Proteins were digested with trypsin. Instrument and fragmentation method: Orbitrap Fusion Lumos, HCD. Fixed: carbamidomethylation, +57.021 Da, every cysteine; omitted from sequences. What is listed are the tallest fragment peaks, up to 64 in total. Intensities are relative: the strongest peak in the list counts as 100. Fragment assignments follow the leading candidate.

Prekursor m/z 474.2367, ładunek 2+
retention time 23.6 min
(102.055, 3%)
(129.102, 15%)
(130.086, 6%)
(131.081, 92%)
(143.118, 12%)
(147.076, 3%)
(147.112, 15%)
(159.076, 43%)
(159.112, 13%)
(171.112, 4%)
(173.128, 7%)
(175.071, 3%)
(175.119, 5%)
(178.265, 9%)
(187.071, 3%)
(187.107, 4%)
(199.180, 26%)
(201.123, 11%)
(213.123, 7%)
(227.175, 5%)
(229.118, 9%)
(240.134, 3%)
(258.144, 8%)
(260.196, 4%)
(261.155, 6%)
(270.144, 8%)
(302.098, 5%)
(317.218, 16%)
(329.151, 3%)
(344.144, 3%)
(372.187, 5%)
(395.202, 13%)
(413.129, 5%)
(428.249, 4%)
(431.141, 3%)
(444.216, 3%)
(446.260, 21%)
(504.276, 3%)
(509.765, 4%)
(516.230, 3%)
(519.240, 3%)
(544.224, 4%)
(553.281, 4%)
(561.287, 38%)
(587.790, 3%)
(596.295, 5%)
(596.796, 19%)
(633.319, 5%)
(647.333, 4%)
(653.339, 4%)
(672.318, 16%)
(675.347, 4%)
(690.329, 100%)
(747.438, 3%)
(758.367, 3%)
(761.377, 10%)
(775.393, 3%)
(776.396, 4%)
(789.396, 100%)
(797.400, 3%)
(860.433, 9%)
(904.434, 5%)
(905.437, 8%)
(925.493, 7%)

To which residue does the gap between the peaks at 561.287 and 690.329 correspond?
The spacing of 129.042 matches glutamate (E), whose residue mass is 129.043.

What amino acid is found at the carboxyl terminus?
K = lysine.

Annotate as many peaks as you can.
mz,ion
147.112,y1 +K
317.218,y3 +LG
561.287,y5 +ED
690.329,y6 +E
789.396,y7 +V
395.202,y7²⁺
159.076,b2 +GT
258.144,b3 +V
516.230,b5 +EE
129.102,y1-H2O
130.086,y1-NH3
187.107,y2-NH3
672.318,y6-H2O
240.134,b3-H2O
131.081,a2
143.118,internal LG-CO
171.112,internal LG
173.128,internal TV-CO
201.123,internal TV
229.118,internal VE
102.055,imm(E)

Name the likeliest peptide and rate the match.
GTVEEDLGK
Reliability: 99%

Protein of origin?
Endoplasmin (HSP90B1, A0A096MX62, Papio anubis), residues 29 to 37 (not unique: other genes encoding it, 1).